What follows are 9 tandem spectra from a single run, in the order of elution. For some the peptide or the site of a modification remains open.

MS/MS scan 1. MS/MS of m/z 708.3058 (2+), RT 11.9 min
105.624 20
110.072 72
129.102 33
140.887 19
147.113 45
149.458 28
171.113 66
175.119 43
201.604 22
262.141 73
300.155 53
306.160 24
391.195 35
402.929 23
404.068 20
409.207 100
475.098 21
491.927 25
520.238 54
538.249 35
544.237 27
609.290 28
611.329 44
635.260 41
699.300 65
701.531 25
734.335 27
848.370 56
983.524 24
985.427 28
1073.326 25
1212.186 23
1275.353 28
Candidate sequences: {"EEATHNVDESER": 0.99}
Fragment annotation: imm H at 110.07; y1 at 175.12; y3 at 391.20; y4 at 520.24; y5 at 635.26; prec-H2O²⁺ at 699.30; y6 at 734.34; y7 at 848.37; y8 at 985.43

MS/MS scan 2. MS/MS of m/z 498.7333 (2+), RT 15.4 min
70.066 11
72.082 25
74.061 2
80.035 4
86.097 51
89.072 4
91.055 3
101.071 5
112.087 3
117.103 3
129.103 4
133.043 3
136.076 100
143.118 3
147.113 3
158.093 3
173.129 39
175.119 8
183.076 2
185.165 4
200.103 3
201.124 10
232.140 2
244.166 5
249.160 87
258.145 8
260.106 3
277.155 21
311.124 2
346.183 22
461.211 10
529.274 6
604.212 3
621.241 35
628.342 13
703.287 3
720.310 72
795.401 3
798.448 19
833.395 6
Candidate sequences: {"YIVC(+57.02)DNGR": 0.99}
Fragment annotation: imm V at 72.08; imm L/I at 86.10; imm R-NH3 at 112.09; imm C(cam) at 133.04; imm Y at 136.08; y1-NH3 at 158.09; y1 at 175.12; y2 at 232.14; a2 at 249.16; int. VC(+57.02) at 260.11; b2 at 277.16; y5²⁺ at 311.12; y3 at 346.18; y4 at 461.21; y5-NH3 at 604.21; y5 at 621.24; y6-NH3 at 703.29; y6 at 720.31; y7 at 833.40

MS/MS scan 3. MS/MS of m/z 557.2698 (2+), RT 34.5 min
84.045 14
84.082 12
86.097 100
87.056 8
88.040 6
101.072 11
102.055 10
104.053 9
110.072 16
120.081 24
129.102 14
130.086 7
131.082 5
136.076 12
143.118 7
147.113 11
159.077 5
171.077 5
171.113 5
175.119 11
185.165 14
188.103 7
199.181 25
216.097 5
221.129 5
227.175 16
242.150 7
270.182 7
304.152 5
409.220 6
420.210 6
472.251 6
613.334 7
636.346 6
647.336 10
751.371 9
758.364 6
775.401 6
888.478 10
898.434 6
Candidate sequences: {"NTFDQVAYR": 0.85}
Fragment annotation: imm Q-NH3 at 84.05; a1 at 87.06; imm D at 88.04; imm Q at 101.07; imm F at 120.08; imm Y at 136.08; y1 at 175.12; a2 at 188.10; b2 at 216.10; y3 at 409.22; y5 at 636.35; y6 at 751.37; y7 at 898.43

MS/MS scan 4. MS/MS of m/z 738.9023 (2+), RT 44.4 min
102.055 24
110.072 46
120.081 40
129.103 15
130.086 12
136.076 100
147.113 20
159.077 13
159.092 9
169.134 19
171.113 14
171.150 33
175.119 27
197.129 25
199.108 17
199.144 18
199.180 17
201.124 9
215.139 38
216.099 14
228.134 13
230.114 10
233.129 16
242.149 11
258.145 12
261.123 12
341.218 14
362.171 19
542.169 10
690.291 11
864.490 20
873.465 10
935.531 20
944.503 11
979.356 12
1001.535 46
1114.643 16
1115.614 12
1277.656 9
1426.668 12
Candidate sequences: {"TPYLGATINEIQR as its M+1 isotope": 0.99}
Fragment annotation: imm E at 102.06; imm Y at 136.08; a2 at 171.11; y1 at 175.12; b2 at 199.11; int. GAT at 230.11; int. LGA at 242.15; b3 at 362.17; y7 at 873.47; y8 at 944.50; y9 at 1001.54; y10 at 1114.64

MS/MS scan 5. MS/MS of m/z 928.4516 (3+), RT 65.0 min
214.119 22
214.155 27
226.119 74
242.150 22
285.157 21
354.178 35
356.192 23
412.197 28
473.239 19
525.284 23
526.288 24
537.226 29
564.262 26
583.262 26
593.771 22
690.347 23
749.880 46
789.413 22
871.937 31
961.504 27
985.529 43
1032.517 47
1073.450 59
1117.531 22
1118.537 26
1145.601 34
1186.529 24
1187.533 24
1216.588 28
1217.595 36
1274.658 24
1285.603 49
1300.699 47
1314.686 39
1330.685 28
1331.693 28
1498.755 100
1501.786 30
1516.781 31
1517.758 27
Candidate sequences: {"HSMLNNFNN(+0.98)IVPQQLNEVENTAQK": 0.35, "HSMLNNFN(+0.98)NIVPQQLNEVENTAQK": 0.25, "HSMLNN(+0.98)FNNIVPQQLNEVENTAQK": 0.20, "HSMLN(+0.98)NFNNIVPQQLNEVENTAQK": 0.05}
The fragments leave the site open.
Fragment annotation, taking the likeliest candidate: int. PQQ at 354.18; int. QLN at 356.19; b9²⁺ at 537.23; b5 at 583.26; b10²⁺ at 593.77; y6 at 690.35; y13²⁺ at 749.88; y7 at 789.41; b9 at 1073.45; b10 at 1186.53; b10 13C at 1187.53; b11 at 1285.60; y13 at 1498.76

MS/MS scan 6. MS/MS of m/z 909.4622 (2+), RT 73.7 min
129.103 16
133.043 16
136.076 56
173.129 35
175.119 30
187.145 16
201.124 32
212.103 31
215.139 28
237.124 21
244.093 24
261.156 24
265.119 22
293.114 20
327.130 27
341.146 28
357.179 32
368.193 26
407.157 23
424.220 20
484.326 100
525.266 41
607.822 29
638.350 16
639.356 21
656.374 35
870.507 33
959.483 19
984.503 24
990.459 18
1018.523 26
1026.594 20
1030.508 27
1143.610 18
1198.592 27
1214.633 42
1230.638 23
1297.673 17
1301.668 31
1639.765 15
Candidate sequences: {"SLGGAMASLAASYITYNK": 0.99}
Fragment annotation: y1-H2O at 129.10; imm Y at 136.08; a2 at 173.13; b2 at 201.12; y2 at 261.16; b5-H2O at 368.19; y3 at 424.22; y4 at 525.27; y5 at 638.35; y8 at 959.48; y9 at 1030.51; y10 at 1143.61; y11 at 1230.64; y12 at 1301.67

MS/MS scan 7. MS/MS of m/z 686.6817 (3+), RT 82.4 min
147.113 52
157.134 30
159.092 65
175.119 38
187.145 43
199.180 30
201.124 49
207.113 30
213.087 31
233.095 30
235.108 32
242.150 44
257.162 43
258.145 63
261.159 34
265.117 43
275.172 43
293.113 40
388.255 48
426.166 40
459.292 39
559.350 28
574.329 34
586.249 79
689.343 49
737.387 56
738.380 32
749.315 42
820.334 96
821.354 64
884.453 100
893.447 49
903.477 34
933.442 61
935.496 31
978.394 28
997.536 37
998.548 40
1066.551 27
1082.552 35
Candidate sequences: {"PGGGTTDYAIQIFYDALQK": 0.99}
Fragment annotation: y1 at 147.11; int. YA-CO at 207.11; int. YA at 235.11; int. IQ at 242.15; y2-H2O at 257.16; y2-NH3 at 258.15; int. IF at 261.16; y2 at 275.17; y3 at 388.26; int. FYD at 426.17; y4 at 459.29; y5 at 574.33; b7 at 586.25; y6 at 737.39; b8 at 749.32; b9 at 820.33; y7 at 884.45; b10 at 933.44; y8 at 997.54; y8 13C at 998.55

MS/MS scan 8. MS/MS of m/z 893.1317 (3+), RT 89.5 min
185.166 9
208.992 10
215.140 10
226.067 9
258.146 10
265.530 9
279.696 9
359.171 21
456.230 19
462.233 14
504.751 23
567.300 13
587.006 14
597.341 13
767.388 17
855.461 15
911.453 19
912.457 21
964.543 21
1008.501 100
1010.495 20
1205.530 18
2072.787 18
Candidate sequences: {"FTNIFNLPFNYLALPPPQEESPK as its M+1 isotope": 0.55}
Fragment annotation: y6²⁺ at 359.17; y8²⁺ at 456.23; int. NYLA at 462.23; y9²⁺ at 504.75; y8 at 911.45; y8 13C at 912.46; y9 at 1008.50

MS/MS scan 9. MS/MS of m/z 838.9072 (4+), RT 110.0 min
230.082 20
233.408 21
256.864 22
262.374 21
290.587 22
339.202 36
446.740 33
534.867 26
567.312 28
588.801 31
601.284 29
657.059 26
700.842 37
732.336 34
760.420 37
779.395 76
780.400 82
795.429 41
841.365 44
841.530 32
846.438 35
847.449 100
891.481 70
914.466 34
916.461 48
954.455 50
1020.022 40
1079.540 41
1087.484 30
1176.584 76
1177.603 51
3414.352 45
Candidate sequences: {"LTAC(+57.02)HSGNIYVWGDFDQPLPGMPPNGTHLR as its M+2 isotope": 0.60}
Fragment annotation: int. QPL at 339.20; y11²⁺ at 588.80; b8 at 841.37; y8 at 891.48; b9 at 954.46; y10 at 1079.54; y11 at 1176.58

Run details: Digestion protease: trypsin. The fragments were produced by HCD.